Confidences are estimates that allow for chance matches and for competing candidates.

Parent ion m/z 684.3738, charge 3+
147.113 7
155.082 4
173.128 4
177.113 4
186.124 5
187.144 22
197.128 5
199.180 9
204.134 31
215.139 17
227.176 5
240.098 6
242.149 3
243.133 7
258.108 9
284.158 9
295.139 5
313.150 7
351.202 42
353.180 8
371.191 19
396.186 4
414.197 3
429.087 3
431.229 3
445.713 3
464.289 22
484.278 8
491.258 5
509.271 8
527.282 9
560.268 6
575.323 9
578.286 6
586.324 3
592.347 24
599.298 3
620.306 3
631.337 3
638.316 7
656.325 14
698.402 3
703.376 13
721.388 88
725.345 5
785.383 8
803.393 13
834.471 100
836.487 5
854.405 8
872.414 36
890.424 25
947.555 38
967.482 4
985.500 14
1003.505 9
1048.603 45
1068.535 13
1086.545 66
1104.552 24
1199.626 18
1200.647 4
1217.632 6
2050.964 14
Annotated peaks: {"147.113": "y1", "204.134": "y2", "351.202": "y3", "464.289": "y4", "592.347": "y5", "721.388": "y6", "834.471": "y7", "947.555": "y8", "1048.603": "y9", "698.402": "y12^2", "155.082": "b2", "313.150": "b4", "414.197": "b5", "527.282": "b6", "656.325": "b7", "803.393": "b8", "890.424": "b9", "1003.505": "b10", "1104.552": "b11", "1217.632": "b12", "186.124": "y2-H2O", "575.323": "y5-NH3", "703.376": "y6-H2O", "295.139": "b4-H2O", "396.186": "b5-H2O", "509.271": "b6-H2O", "638.316": "b7-H2O", "785.383": "b8-H2O", "872.414": "b9-H2O", "985.500": "b10-H2O", "1086.545": "b11-H2O", "1199.626": "b12-H2O", "187.144": "int(TI-CO)", "197.128": "int(TI-H2O)", "199.180": "int(LI-CO)", "215.139": "int(TI)", "227.176": "int(LI)", "240.098": "int(EQ-H2O)", "242.149": "int(QL)", "243.133": "int(IE)", "258.108": "int(EQ)", "353.180": "int(IEQ-H2O)", "371.191": "int(IEQ)", "484.278": "int(LIEQ)"}
Candidates, best first: {"GPGTTIEFSITLIEQLFGK": "confident, 99%"}
Formula: C95H151N21O29; Intensity explained: 88%; Protein match: Protein DJ-1 homolog A (DJ1A, Q9FPF0); Protein positions: 158-176; Taxon: Arabidopsis thaliana; Precursor neutral mass: 2050.100 Da

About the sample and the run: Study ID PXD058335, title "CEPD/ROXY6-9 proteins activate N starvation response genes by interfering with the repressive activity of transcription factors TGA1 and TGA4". The sample was sourced from Arabidopsis thaliana. The sample: strain: Col-0; material: root; treatment: biotin 150 µM, 1 h; extract: streptavidin pull-down of biotinylated proteins. Cleaved with trypsin. The instrument used was Q Exactive HF. Fragment peaks have been charge-reduced to 1+ wherever their charge could be determined.